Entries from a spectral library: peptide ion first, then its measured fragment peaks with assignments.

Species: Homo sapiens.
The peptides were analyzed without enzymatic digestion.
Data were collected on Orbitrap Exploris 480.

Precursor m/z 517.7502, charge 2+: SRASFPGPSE
102.055; 6 [Imm-E]
110.072; 5
115.088; 2
116.071; 2
120.081; 5 [Imm-F]
127.087; 3 [internal PG-CO]
129.103; 15
130.050; 5 [y1-H2O]
134.046; 2
136.076; 3
143.071; 2
146.081; 5
148.061; 13 [y1]
155.082; 4 [internal PG]
157.097; 5 [internal PS-CO]
160.044; 2
167.082; 2 [internal PS-H2O]
178.053; 7
185.093; 9 [internal PS]
210.025; 4
217.082; 2 [y2-H2O]
227.114; 2 [b2-NH3]
235.092; 5 [y2]
245.079; 2
293.021; 2
311.173; 2
314.136; 7 [y3-H2O]
321.156; 4
323.670; 3 [b6++]
332.146; 31 [y3]
338.185; 2
339.167; 4 [internal PGPS]
352.180; 4 [b7++]
371.157; 2 [y4-H2O]
389.167; 7 [y4]
400.707; 8 [b8++]
402.211; 5 [b4]
421.714; 3
422.209; 2
430.223; 2
432.225; 2
435.218; 3 [b9-H2O++]
444.225; 4 [b9++]
468.207; 6 [y5-H2O]
486.220; 41 [y5]
488.606; 2
499.738; 3
503.276; 2
508.743; 9 [p-H2O++]
511.611; 2
511.941; 2
512.270; 2
521.284; 20 [a5]
531.264; 2 [b5-H2O]
549.279; 67 [b5]
633.291; 3 [y6]
646.333; 6 [b6]
675.361; 8 [a7]
690.360; 2
703.354; 100 [b7]
859.448; 3 [a9]
869.437; 3
887.438; 10 [b9]
919.425; 2
Probability: 0.99